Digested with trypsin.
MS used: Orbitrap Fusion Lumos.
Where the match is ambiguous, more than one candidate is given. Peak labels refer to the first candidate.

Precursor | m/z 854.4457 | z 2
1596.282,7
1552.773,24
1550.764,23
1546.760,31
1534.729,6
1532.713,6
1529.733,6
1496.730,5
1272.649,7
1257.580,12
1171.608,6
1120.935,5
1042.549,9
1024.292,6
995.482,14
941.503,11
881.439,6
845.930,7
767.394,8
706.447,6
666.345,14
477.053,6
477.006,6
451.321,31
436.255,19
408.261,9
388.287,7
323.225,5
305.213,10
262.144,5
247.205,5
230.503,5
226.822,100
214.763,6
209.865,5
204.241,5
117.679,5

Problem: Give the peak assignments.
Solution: y(1) +K[+304.2071] = 451.321 | y(6) = 941.503 | y(7) +T = 1042.549 | y(8) +E = 1171.608 | y(9) +T = 1272.649 | b(1) +[+304.2071]-M = 436.255 | b(3) +TE = 666.345 | b(4) +T = 767.394 | b(6) +GG = 881.439 | b(7) +N = 995.482 | b(9) +FD = 1257.580 | a(1) = 408.261 | p-NH3²⁺ = 845.930 | whole tag = 305.213

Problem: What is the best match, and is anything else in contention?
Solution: [+304.2071]-MTETGGNFDK[+304.2071] (prob. 99%)

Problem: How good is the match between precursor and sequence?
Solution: -1.5 ppm, based on a calculated m/z of 854.4470.

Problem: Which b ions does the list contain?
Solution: b1, b3, b4, b6, b7 and b9.